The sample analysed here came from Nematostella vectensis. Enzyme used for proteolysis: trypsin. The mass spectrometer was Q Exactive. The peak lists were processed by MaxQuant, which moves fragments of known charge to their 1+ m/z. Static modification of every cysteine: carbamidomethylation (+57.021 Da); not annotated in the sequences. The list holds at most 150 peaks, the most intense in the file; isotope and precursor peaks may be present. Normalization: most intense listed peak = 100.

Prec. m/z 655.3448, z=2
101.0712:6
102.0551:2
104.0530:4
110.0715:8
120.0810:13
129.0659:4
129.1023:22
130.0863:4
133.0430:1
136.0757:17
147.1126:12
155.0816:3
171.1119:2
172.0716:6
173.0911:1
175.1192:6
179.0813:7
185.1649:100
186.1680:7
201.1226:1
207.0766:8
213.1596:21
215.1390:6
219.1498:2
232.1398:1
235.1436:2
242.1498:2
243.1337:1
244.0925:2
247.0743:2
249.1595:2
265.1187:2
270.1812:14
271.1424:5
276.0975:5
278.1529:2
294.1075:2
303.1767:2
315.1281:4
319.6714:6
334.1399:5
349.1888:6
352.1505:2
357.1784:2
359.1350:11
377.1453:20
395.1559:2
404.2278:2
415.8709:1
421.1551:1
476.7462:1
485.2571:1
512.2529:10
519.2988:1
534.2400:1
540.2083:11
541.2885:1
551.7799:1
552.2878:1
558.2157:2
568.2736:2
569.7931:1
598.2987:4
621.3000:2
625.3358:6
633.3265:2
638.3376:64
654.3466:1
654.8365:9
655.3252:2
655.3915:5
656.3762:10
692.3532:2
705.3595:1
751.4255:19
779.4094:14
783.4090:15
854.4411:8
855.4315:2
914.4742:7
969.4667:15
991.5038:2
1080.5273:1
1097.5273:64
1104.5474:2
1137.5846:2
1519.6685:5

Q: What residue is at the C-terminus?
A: K, that is, lysine.

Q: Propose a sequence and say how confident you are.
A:
1. VIGADAGTLYAMK [0.99]

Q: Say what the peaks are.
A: 147.1126 y1; 278.1529 y2; 349.1888 y3; 512.2529 y4; 625.3358 y5; 783.4090 y7; 854.4411 y8; 969.4667 y9; 1097.5273 y11; 213.1596 b2; 270.1812 b3; 129.1023 y1-H2O; 130.0863 y1-NH3; 185.1649 a2; 101.0712 int. GA-CO; 129.0659 int. GA; 171.1119 int. IG; 215.1390 int. TL; 242.1498 int. IGA; 244.0925 int. GAD; 315.1281 int. GADA; 357.1784 int. IGAD; 104.0530 imm(M); 136.0757 imm(Y); 186.1680 a2 isotope